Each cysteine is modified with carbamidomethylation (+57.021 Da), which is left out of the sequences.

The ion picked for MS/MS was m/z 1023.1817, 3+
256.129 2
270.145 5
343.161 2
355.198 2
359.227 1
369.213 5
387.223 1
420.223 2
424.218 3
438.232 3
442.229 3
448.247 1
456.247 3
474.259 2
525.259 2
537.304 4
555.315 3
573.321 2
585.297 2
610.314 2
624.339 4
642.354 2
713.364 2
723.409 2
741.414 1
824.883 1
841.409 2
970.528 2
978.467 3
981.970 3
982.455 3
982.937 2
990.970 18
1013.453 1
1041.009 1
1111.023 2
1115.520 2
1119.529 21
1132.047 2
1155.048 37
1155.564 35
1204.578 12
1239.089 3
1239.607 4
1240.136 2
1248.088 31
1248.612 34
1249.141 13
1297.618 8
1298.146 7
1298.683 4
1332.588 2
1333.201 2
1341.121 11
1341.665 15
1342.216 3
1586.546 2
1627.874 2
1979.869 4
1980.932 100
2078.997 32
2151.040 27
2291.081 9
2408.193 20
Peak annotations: 448.25 y4, 585.30 y5, 713.36 y6, 841.41 y7, 978.47 y8, 1115.52 y9, 1980.93 y16, 990.97 y16^2+, 2151.04 y18, 1119.53 y19^2+, 1155.05 y20^2+, 2408.19 y21, 1204.58 y21^2+, 1248.09 y22^2+, 387.22 b4, 474.26 b5, 573.32 b6, 981.97 y16-H2O^2+, 982.46 y16-NH3^2+, 1111.02 y19-NH3^2+, 2291.08 y20-H2O, 1239.09 y22-H2O^2+, 1239.61 y22-NH3^2+, 270.15 b3-H2O, 369.21 b4-H2O, 456.25 b5-H2O, 555.32 b6-H2O, 642.35 b7-H2O, 741.41 b8-H2O, 970.53 b11-H2O, 359.23 a4, 355.20 int SAVP
Ranking:
#1 ISSVSVSVASAVPQQQQQQHHQQHDSVK | 0.99
Mods: none
Monoisotopic mass: 3066.5231 Da
Backbone bonds with an ion: 14 of 27
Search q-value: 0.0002
Protein's organism: Drosophila melanogaster
Measured neutral mass: 3066.523 Da
Residues the ladder does not order: I1-V4, A11-V12, P13-Q19, D25-K28

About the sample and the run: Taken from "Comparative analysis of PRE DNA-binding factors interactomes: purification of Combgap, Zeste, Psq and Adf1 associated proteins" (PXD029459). The sample analysed here came from Drosophila melanogaster. Conditions of this sample: strain: S2 cells; material: nuclear extract; extract: immunoprecipitation eluate. Protein cleavage by trypsin. What were the spectra measured on? Orbitrap Fusion Lumos.